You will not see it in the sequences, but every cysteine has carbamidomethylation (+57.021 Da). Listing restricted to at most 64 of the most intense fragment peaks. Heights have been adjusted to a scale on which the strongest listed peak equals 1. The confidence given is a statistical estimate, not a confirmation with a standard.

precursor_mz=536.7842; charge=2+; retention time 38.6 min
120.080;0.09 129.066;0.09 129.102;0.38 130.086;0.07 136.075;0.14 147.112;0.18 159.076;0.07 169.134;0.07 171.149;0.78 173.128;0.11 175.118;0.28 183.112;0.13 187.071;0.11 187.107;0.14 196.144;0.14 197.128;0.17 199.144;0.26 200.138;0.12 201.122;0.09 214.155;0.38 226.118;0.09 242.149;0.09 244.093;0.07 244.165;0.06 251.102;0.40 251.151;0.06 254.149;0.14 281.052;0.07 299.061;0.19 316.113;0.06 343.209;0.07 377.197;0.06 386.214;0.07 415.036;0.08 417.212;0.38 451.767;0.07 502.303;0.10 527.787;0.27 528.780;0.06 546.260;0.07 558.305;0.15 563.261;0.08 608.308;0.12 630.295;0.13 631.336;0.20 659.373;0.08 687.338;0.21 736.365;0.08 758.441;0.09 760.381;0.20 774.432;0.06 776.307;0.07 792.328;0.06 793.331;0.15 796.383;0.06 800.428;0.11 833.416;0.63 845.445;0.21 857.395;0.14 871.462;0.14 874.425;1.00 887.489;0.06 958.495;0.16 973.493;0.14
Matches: {"VVNEEEVVR": 0.99}
PTMs: none
Formula: C45H77N13O17
Matched intensity: 29%
Cleavages seen: 6 of 8
Measured neutral mass: 1071.554 Da
Assignments: a2 171.15, y1 175.12, b2 199.14, y4 502.30, y5 631.34, y6 760.38, y7-NH3 857.40, y7 874.43, y8 973.49

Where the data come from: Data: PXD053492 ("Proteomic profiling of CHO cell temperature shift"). Taxonomy: Cricetulus griseus. The sample: strain: CHO-K1 (monoclonal antibody producing); material: cells; medium: SFM-II; treatment: 37 °C (no shift). Proteins were subjected to digestion with trypsin. Acquired on Orbitrap Eclipse with HCD.